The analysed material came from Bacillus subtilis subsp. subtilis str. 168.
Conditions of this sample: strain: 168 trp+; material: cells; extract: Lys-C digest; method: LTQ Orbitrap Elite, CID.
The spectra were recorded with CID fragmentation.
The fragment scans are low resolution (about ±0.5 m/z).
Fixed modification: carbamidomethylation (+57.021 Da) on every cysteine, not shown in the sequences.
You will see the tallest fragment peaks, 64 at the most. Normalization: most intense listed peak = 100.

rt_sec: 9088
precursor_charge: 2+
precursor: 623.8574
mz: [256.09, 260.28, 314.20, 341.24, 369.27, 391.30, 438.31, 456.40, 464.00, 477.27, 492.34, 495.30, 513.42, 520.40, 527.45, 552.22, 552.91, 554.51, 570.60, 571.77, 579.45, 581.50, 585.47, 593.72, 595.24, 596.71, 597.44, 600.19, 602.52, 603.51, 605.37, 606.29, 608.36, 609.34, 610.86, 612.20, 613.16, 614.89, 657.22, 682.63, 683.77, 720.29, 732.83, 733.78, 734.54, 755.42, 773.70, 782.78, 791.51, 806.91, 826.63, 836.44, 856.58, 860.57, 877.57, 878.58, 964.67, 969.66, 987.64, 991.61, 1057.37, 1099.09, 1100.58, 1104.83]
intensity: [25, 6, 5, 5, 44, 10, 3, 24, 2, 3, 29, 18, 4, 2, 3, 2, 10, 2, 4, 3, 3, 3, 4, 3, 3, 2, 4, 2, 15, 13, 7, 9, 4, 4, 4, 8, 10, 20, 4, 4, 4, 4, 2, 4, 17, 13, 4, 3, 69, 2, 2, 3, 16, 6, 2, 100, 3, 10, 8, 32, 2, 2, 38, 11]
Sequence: (+43.01)-VLISGIETMIK, probability 0.90
Modifications: carbamylation on the N-terminus; Explained intensity: 76%; Cleavages seen: 9 of 10; Source protein: Immunity protein WapI (wapI, Q07836); Position in protein: 55-65; Order taken from the database: I6-E7
Labelled peaks: 256.09: b2, 260.28: y2, 341.24: a3, 369.27: b3, 391.30: y3, 438.31: b4-H2O, 456.40: b4, 492.34: y4, 495.30: b5-H2O, 513.42: b5, 552.91: y10^2, 608.36: b6-H2O, 614.89: prec-H2O^2, 734.54: y6, 755.42: b7, 791.51: y7, 856.58: b8, 860.57: y8-H2O, 878.58: y8, 969.66: b9-H2O, 987.64: b9, 991.61: y9, 1100.58: b10, 1104.83: y10